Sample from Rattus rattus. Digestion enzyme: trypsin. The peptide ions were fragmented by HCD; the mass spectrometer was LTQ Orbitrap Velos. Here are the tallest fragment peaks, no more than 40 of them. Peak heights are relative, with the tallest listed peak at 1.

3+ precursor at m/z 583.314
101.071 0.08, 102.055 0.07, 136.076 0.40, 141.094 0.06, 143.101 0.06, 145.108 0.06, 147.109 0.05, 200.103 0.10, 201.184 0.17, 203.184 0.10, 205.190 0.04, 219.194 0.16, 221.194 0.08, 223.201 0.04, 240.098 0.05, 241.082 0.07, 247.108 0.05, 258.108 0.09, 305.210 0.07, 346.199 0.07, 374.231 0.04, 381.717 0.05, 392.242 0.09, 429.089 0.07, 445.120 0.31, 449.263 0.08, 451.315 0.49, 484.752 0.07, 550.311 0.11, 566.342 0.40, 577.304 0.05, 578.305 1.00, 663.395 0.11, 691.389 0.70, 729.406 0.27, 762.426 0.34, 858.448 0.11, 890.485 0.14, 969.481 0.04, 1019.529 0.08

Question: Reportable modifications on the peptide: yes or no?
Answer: Yes, report an iTRAQ 8-plex tag on the N-terminus and an iTRAQ 8-plex tag on K10.

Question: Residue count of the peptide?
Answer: Peptide length = 10 residues.

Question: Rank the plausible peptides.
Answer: (+304.21)-SGELAQEYDK(+304.21) (confidence 0.99)

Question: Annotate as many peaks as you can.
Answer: {"b3+": 578.305, "b4+": 691.389, "y1+": 451.315, "y2+": 566.342, "imm Y": 136.076, "b5+": 762.426, "y3+": 729.406, "b6+": 890.485, "y4+": 858.448, "a3+": 550.311, "a4+": 663.395, "internal-AQ": 200.103, "internal-QE": 258.108, "b1+": 392.242, "b7+": 1019.529, "imm Q": 101.071, "b2+": 449.263, "cleaved tag": 305.210, "imm E": 102.055, "y5-H2O++": 484.752, "precursor-H2O+++": 577.304, "internal-QE-H2O": 240.098, "y5-NH3+": 969.481}

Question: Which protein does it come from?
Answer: Structural maintenance of chromosomes protein 1A (Smc1a, Q9Z1M9, Rattus norvegicus), residues 161 to 170 (other genes whose proteins hold it: 1).

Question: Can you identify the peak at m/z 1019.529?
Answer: Peak at m/z 1019.529, assigned b7+: the first 7 residues (SGELAQE), charge 1+.

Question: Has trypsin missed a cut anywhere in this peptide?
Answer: Missed sites: 0.

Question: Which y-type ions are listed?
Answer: y1, y2, y3 and y4.